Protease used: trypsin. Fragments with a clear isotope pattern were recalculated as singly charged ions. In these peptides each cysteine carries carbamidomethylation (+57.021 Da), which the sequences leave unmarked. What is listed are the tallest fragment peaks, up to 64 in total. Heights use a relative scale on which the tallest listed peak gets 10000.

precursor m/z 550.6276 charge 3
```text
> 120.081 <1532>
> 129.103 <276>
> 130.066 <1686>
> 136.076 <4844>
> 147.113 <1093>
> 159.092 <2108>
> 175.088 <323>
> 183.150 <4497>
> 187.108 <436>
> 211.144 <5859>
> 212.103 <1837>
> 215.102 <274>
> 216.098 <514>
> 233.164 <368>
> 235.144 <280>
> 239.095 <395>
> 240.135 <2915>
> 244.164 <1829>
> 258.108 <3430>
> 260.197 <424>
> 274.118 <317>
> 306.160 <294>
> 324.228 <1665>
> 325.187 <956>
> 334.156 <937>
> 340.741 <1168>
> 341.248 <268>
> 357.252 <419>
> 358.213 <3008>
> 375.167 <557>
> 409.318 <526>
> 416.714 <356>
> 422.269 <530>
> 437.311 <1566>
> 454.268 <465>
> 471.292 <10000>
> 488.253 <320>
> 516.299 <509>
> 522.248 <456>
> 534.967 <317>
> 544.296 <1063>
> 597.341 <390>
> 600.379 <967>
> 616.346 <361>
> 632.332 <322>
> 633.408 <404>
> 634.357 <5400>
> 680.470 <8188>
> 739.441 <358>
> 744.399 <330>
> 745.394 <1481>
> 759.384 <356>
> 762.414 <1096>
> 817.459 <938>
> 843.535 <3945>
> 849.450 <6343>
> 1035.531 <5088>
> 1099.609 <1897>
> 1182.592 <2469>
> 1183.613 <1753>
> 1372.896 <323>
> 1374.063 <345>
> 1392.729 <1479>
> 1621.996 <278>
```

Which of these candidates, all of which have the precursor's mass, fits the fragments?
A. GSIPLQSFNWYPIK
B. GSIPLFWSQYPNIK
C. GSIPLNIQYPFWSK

It is B, GSIPLFWSQYPNIK. Series b and y, matched ions: 5 for A, 9 for B and 3 for C.

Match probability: 99%
Matched peaks: 147.11 -> y1 +K, 260.20 -> y2 +I, 471.29 -> y4 +PN, 634.36 -> y5 +Y, 762.41 -> y6 +Q, 849.45 -> y7 +S, 1035.53 -> y8 +W, 1182.59 -> y9 +F, 1392.73 -> y11 +PL, 129.10 -> y1-H2O, 454.27 -> y4-NH3, 745.39 -> y6-NH3, 416.71 -> y7-NH3++, 744.40 -> y12-H2O++, 240.14 -> b3-H2O, 597.34 -> b6-H2O, 183.15 -> int(IP-CO), 211.14 -> int(IP), 212.10 -> int(PN), 216.10 -> int(SQ), 274.12 -> int(WS), 306.16 -> int(FW-CO), 324.23 -> int(IPL), 325.19 -> int(PNI), 334.16 -> int(FW), 358.21 -> int(PLF), 375.17 -> int(YPN), 488.25 -> int(YPNI), 544.30 -> int(PLFW), 759.38 -> int(PLFWSQ), 120.08 -> imm. F, 136.08 -> imm. Y, 159.09 -> imm. W